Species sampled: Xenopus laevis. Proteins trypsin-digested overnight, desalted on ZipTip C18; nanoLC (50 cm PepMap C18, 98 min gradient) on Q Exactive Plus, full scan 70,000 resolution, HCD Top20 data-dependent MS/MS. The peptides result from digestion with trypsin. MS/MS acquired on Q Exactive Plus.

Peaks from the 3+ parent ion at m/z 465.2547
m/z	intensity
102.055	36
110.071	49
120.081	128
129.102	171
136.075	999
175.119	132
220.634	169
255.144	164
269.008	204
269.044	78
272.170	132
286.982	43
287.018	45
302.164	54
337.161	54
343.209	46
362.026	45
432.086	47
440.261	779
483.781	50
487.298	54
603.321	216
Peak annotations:
ion	m/z
y1	175.119
y2	272.170
y3	343.209
y4	440.261
y4(2+)	220.634
y5	603.321
y5(2+)	302.164
y2-NH3	255.144
immonium E	102.055
immonium F	120.081
immonium Y	136.075
ID: SKLEFSVYPAPR [probable, 90%]
Modified residues: none
Theoretical neutral mass: 1392.7402 Da
Precursor error: +1.5 ppm
Matched intensity: 77%
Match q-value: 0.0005